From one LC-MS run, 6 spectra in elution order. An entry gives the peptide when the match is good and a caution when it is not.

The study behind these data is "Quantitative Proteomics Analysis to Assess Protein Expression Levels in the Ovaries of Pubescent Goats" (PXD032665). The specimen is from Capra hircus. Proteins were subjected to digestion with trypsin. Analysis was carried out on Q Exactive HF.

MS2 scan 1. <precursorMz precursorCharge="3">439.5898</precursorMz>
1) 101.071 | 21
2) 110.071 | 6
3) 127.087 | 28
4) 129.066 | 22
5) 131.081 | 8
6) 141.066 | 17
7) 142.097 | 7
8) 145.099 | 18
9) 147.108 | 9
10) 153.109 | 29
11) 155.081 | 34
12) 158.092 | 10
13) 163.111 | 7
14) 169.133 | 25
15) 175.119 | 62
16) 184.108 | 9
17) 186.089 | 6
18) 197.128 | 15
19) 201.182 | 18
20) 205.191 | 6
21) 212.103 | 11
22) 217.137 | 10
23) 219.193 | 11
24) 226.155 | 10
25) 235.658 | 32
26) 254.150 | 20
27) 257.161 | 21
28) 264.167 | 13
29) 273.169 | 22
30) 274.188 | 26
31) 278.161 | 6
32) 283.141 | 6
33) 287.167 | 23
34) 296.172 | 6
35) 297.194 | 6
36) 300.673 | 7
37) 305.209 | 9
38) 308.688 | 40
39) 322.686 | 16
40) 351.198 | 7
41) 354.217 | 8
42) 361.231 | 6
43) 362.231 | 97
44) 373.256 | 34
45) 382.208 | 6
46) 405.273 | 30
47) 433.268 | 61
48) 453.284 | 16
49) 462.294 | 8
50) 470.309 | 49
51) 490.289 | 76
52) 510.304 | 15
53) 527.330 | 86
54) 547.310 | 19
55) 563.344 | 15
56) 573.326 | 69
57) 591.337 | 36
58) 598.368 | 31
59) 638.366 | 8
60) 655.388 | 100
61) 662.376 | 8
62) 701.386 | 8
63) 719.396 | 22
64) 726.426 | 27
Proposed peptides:
* [+304.2054]-GAQTAAVAAPR: 35%
Neutral mass: 1315.748 Da
Peak annotations:
y1: 175.119
y5^2+: 257.161
y7: 655.388
b1: 362.231
b2: 433.268
b4: 662.376
y1-17: 158.092
y7-17: 638.366
a2: 405.273
immonium Q: 101.071

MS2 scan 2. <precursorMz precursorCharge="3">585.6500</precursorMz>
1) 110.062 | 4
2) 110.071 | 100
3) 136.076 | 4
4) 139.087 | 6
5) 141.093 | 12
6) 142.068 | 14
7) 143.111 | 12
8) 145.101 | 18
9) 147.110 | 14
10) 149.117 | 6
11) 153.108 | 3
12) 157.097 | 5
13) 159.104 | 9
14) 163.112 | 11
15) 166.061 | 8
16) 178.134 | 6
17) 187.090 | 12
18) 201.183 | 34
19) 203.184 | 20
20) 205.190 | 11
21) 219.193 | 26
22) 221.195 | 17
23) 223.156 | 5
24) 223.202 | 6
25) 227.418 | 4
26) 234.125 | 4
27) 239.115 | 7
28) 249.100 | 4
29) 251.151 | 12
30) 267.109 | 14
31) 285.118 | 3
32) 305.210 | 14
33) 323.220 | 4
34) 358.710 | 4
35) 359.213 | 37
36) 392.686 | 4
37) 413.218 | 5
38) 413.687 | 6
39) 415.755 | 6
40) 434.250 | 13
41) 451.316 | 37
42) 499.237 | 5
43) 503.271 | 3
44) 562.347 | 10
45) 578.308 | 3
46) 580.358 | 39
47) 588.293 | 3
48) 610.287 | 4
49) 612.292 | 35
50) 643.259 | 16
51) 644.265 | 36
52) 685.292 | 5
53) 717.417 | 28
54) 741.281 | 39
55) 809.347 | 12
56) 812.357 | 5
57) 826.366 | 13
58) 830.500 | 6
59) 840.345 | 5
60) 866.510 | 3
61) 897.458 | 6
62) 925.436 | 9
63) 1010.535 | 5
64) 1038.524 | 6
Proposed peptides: no confident match
Neutral mass: 1753.928 Da

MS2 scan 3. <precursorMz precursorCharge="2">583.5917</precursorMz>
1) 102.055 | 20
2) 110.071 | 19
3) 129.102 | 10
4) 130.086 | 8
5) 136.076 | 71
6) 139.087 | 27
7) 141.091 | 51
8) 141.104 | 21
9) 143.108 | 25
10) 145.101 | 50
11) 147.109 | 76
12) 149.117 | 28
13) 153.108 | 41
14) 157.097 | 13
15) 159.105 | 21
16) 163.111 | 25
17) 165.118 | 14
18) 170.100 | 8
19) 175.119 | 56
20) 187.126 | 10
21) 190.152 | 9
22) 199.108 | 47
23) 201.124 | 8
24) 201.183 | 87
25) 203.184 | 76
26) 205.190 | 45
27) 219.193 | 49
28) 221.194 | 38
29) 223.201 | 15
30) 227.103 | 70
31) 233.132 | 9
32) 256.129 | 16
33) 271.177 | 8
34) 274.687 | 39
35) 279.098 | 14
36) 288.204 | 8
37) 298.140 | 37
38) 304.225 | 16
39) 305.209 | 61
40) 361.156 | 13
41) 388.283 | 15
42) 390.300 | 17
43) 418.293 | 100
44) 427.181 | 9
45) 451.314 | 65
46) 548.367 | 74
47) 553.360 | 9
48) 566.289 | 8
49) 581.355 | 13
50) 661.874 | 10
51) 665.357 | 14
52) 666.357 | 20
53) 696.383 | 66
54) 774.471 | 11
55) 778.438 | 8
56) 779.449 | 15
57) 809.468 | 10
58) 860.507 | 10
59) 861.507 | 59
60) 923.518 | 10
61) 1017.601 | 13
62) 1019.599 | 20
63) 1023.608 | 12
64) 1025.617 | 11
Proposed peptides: no peptide assigned
Neutral mass: 1165.169 Da

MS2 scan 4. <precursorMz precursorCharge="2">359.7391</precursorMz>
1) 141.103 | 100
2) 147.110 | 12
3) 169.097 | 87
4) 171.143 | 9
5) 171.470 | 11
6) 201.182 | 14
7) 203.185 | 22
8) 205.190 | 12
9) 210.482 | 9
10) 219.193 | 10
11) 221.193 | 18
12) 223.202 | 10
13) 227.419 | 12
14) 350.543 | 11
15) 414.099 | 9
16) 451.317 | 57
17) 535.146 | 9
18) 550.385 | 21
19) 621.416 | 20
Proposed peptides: no reliable match
Neutral mass: 717.464 Da

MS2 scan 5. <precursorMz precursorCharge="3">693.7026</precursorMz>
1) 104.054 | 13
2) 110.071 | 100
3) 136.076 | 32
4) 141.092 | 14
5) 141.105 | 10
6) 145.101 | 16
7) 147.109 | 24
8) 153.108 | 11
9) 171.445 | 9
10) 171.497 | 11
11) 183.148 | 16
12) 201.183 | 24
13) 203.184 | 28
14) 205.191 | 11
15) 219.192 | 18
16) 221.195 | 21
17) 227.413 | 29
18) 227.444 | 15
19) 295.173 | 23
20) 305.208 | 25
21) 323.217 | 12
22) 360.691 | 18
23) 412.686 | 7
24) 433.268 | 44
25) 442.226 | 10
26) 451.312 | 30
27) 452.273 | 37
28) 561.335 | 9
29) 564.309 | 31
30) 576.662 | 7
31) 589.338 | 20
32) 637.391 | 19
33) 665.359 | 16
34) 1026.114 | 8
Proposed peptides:
* [+304.2054]-FHMYEGYPLWK[+304.2054]: 65%
Neutral mass: 2078.086 Da
Peak annotations:
y1: 451.312
y2: 637.391
b1: 452.273
b2: 589.338
b2^2+: 295.173
b3^2+: 360.691
b4^2+: 442.226
a2: 561.335
immonium M: 104.054
immonium H: 110.071
immonium Y: 136.076
cleaved tag: 305.208

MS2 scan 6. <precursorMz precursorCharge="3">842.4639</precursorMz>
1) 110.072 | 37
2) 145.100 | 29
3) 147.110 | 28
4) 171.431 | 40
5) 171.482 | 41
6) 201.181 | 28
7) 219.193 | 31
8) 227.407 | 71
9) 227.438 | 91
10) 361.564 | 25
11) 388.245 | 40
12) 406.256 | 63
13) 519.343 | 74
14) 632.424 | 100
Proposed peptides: unidentified
Neutral mass: 2524.370 Da